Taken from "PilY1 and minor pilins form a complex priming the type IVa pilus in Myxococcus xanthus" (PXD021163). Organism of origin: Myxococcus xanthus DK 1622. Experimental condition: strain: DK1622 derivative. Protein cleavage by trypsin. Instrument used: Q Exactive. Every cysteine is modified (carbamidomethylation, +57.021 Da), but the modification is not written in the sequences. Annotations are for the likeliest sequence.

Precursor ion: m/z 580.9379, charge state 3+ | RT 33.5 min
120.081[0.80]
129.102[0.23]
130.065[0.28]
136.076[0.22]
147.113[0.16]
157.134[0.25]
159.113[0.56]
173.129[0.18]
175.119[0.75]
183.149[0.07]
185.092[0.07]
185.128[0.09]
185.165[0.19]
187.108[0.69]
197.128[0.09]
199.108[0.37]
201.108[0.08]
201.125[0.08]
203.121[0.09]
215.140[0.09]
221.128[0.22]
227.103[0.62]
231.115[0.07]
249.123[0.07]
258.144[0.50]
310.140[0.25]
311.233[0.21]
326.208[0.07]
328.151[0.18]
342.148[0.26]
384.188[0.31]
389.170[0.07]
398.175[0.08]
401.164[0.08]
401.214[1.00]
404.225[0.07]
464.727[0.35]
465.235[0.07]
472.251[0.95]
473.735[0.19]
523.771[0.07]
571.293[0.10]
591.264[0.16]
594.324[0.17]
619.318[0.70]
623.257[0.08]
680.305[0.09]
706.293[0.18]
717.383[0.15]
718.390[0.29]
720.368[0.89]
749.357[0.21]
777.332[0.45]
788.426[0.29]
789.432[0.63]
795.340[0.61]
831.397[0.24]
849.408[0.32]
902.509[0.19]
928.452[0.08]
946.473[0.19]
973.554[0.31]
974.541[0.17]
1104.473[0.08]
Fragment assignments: [(175.119, "y1 +R"), (401.214, "y3 +PE"), (201.108, "y3(2+)"), (472.251, "y4 +A"), (619.318, "y5 +F"), (720.368, "y6 +T"), (849.408, "y7 +E"), (473.735, "y8(2+) +P"), (623.257, "b5"), (795.340, "b7 +TA"), (398.175, "b7(2+)"), (384.188, "y3-17"), (831.397, "y7-18"), (928.452, "y8-18"), (464.727, "y8-18(2+)"), (706.293, "b6-18"), (777.332, "b7-18"), (389.170, "b7-18(2+)"), (1104.473, "b10-18"), (185.092, "a2"), (199.108, "PE-28 internal"), (221.128, "TF-28 internal"), (227.103, "PE internal"), (249.123, "TF internal"), (310.140, "PET-18 internal"), (328.151, "PET internal"), (120.081, "imm. F")]
Peptide candidates:
#1 DPSHWTAPETFAPER (99%)
Modifications: none; Chemical formula: C78H109N21O25; Precursor error: +0.9 ppm; Intensity explained: 57%; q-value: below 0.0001; Protein: Cytochrome P450 family protein (MXAN_1743, Q1DBI0); Protein positions: 366-380; Protein's organism: Myxococcus xanthus; Stretches of unproven order: D1-W5, T6-A7, P13-E14
Probable co-eluting peptide: SVAIAAELTQR (2+), giving b2 187.108, b3 258.144, y3 404.225, y6 717.383, y7 788.426